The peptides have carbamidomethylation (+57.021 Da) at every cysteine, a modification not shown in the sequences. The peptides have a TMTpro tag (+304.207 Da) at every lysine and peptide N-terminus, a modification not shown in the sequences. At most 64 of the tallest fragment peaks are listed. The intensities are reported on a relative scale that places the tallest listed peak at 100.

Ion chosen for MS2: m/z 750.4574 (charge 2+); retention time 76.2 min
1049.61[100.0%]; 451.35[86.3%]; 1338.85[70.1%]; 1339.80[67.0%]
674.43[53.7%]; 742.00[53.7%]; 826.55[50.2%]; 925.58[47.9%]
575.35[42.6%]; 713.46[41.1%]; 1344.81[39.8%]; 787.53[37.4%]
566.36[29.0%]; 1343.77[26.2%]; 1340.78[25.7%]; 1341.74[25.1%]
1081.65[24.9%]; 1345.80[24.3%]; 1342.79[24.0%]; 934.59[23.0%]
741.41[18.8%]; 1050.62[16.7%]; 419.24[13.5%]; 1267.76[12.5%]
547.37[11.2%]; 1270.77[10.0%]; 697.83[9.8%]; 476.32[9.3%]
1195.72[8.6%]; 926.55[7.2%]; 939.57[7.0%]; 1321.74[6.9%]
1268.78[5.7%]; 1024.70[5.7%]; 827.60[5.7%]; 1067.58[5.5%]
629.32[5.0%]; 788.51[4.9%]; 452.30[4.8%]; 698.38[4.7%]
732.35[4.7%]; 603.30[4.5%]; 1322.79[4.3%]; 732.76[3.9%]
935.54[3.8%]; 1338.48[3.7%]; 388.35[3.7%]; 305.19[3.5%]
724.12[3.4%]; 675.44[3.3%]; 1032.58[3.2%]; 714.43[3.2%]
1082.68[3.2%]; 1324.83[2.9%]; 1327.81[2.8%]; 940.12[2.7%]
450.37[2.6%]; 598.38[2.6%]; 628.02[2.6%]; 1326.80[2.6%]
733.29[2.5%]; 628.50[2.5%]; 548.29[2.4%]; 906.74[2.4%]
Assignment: NGVVLFDK, 0.99
Formula: C57[13C]14H116N12[15N]4O18; Theoretical neutral mass: 1498.9005 Da; Error: -0.1 ppm; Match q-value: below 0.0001; From protein: Htaa domain-containing protein (KY5_2268c, A0A291Q6Z4); Residues: 382-389; Protein's organism: Streptomyces formicae
Explained peaks:
1049.61[100.0%] [b7+]; 451.35[86.3%] [y1+]; 1338.85[70.1%] [unassigned]; 1339.80[67.0%] [unassigned]
674.43[53.7%] [b4+]; 742.00[53.7%] [unassigned]; 826.55[50.2%] [y4+]; 925.58[47.9%] [y5+]
575.35[42.6%] [b3+]; 713.46[41.1%] [y3+]; 1344.81[39.8%] [unassigned]; 787.53[37.4%] [b5+]
566.36[29.0%] [y2+]; 1343.77[26.2%] [unassigned]; 1340.78[25.7%] [unassigned]; 1341.74[25.1%] [unassigned]
1081.65[24.9%] [y7+]; 1345.80[24.3%] [unassigned]; 1342.79[24.0%] [unassigned]; 934.59[23.0%] [b6+]
741.41[18.8%] [precursor-H2O++]; 1050.62[16.7%] [b7+ 13C]; 419.24[13.5%] [b1+]; 1267.76[12.5%] [unassigned]
547.37[11.2%] [a3+]; 1270.77[10.0%] [unassigned]; 697.83[9.8%] [unassigned]; 476.32[9.3%] [b2+]
1195.72[8.6%] [unassigned]; 926.55[7.2%] [y5+ 13C]; 939.57[7.0%] [unassigned]; 1321.74[6.9%] [unassigned]
1268.78[5.7%] [unassigned]; 1024.70[5.7%] [y6+]; 827.60[5.7%] [y4+ 13C]; 1067.58[5.5%] [unassigned]
629.32[5.0%] [unassigned]; 788.51[4.9%] [b5+ 13C]; 452.30[4.8%] [y1+ 13C]; 698.38[4.7%] [unassigned]
732.35[4.7%] [unassigned]; 603.30[4.5%] [unassigned]; 1322.79[4.3%] [unassigned]; 732.76[3.9%] [unassigned]
935.54[3.8%] [b6+ 13C]; 1338.48[3.7%] [unassigned]; 388.35[3.7%] [unassigned]; 305.19[3.5%] [unassigned]
724.12[3.4%] [unassigned]; 675.44[3.3%] [b4+ 13C]; 1032.58[3.2%] [b7-NH3+]; 714.43[3.2%] [y3+ 13C]
1082.68[3.2%] [y7+ 13C]; 1324.83[2.9%] [unassigned]; 1327.81[2.8%] [unassigned]; 940.12[2.7%] [unassigned]
450.37[2.6%] [unassigned]; 598.38[2.6%] [unassigned]; 628.02[2.6%] [unassigned]; 1326.80[2.6%] [unassigned]
733.29[2.5%] [unassigned]; 628.50[2.5%] [unassigned]; 548.29[2.4%] [unassigned]; 906.74[2.4%] [unassigned]

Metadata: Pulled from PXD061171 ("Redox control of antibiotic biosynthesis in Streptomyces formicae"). Taxon: Streptomyces formicae. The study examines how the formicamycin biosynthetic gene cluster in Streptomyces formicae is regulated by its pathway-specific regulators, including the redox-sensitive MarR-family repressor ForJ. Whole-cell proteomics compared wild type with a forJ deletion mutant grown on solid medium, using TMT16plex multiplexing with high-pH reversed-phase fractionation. Sample conditions: material: whole-cell biomass; medium: SFM agar; time: 5 days growth. The peptides result from digestion with trypsin. The instrument in this experiment was Orbitrap Eclipse; ions were fragmented by CID. Fragments were measured at unit resolution, so match them within 0.5 m/z.